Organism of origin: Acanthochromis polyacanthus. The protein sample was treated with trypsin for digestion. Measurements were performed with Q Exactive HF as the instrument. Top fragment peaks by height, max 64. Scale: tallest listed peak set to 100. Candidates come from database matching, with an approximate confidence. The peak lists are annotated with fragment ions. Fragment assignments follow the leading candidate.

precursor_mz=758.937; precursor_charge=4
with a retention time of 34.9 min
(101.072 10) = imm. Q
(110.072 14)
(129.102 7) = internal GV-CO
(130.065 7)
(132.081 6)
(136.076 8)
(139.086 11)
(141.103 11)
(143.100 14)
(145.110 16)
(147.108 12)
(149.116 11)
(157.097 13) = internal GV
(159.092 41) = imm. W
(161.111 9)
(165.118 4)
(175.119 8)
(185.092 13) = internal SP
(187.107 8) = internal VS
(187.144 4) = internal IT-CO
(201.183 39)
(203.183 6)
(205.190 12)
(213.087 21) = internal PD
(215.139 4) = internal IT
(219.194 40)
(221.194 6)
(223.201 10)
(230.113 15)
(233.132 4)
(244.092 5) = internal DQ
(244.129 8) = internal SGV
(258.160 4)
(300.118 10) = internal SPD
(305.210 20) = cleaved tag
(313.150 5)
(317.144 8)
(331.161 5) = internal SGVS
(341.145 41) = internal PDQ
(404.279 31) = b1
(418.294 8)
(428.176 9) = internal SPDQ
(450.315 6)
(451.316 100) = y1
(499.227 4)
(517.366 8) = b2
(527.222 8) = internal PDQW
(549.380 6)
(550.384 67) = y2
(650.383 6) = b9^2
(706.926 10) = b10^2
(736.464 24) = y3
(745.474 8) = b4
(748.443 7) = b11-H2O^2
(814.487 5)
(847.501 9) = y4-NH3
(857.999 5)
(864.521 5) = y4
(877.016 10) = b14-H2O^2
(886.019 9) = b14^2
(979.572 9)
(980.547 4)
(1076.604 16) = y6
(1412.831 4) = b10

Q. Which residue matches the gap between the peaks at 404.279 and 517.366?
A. The gap is 113.087, which matches leucine or isoleucine (L/I), residue mass 113.084.

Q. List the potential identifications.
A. (itraq8)-VLLDRPETAITLSGVSPDQWVK(itraq8), secure

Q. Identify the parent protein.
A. Aminopeptidase (A0A3Q1G8D2), residues 575 to 596.

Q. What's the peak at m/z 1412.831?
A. It is b10 at m/z 1412.831: the first 10 residues (VLLDRPETAI), charge 1+.

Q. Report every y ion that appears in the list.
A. y1, y2, y3, y4 and y6.

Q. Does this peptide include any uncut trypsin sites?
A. Zero missed sites.